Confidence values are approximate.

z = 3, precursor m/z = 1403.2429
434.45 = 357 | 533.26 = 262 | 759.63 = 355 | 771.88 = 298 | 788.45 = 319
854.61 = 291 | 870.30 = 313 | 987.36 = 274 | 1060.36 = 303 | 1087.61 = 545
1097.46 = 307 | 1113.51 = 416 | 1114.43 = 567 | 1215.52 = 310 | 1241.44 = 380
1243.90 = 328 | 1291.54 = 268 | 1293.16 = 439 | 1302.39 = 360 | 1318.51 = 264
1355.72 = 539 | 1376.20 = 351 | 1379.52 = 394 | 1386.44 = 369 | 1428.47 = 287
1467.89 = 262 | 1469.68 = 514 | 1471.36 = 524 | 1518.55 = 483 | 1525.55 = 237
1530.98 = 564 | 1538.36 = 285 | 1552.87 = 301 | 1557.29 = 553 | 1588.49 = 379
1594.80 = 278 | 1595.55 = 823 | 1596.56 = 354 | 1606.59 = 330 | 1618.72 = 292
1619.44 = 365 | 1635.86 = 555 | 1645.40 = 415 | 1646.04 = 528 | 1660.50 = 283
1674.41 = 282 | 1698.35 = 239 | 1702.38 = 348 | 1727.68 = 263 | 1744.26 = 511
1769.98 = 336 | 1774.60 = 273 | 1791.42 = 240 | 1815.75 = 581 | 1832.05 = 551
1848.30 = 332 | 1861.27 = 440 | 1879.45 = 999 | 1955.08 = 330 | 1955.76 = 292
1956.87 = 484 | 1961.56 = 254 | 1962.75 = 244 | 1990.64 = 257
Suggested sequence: EGVMEFLLVNHPLDC(mmts)PIC(mmts)DQ(deam)GGEC(mmts)DLQDQSMAFGSDR (confidence 50%); alternatively EGVMEFLLVNHPLDC(mmts)PIC(mmts)DQGGEC(mmts)DLQDQSMAFGSDR at M+1 (confidence 10%); alternatively EGVMEFLLVNHPLDC(mmts)PIC(mmts)DQGGEC(mmts)DLQDQ(deam)SMAFGSDR (confidence 10%); alternatively EGVMEFLLVN(deam)HPLDC(mmts)PIC(mmts)DQGGEC(mmts)DLQDQSMAFGSDR (confidence 5%)
Precursor neutral mass: 4206.707 Da
Peak assignments for the first candidate:
m/z 434.45: y4
m/z 870.30: y8
m/z 1113.51: y10
m/z 1241.44: y11
m/z 1469.68: y13
m/z 1618.72: y14
m/z 1990.64: y18
m/z 1538.36: y27^2
m/z 1595.55: y28^2
m/z 1645.40: y29^2
m/z 1097.46: y29^3
m/z 1832.05: y32^2
m/z 1961.56: y34^2
m/z 1594.80: b14
m/z 788.45: b7-18
m/z 987.36: y18-18^2 or y18-17^2

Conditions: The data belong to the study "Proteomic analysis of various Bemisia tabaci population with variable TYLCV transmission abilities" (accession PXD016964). The biological material was derived from Bemisia tabaci. Recorded for this sample: material: whole adult insects; medium: cotton seedlings. Digestion protease: trypsin. The instrument used was LTQ Orbitrap Velos. MS2 resolution: low (0.5 m/z tolerance).